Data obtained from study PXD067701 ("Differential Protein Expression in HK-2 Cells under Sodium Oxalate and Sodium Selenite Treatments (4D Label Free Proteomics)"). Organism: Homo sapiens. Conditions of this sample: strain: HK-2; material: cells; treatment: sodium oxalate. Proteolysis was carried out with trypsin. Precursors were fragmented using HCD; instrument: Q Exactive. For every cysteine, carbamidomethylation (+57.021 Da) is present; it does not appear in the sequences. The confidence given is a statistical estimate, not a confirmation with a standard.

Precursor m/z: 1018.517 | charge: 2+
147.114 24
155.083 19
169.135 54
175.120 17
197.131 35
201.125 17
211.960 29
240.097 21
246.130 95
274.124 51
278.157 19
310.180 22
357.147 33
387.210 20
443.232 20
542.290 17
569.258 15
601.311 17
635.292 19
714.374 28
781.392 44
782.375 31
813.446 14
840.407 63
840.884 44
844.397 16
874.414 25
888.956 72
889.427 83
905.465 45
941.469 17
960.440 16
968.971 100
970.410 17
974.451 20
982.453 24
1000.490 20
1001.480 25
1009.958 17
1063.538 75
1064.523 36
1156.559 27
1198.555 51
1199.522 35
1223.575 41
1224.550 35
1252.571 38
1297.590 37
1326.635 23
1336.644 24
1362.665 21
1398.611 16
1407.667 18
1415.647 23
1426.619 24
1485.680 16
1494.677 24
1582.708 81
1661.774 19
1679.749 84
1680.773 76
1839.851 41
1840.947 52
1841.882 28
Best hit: VPPTFSALCPANPTCIYK (99%)
Mods: only the fixed ones | Elemental formula: C92H142N22O26S2 | Calculated monoisotopic mass: 2034.9907 Da | Intensity explained: 26% | Bond coverage: 10 of 17 | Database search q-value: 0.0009 | Protein: Nuclear cap-binding protein subunit 1 (NCBP1, Q09161) | Protein positions: 469-486 | Specificity: one end was not made by the enzyme | Order taken from the database: P3-F5, P10-N12, P13-I16
Ion assignments:
147.114,y1
310.180,y2
781.392,y6
1063.538,y9
1223.575,y10
1336.644,y11
1407.667,y12
1839.851,y16
968.971,y17^2
197.131,b2
542.290,b5
813.446,b8
960.440,y17-17^2
169.135,a2
443.232,internal PPTF
635.292,internal PTCIY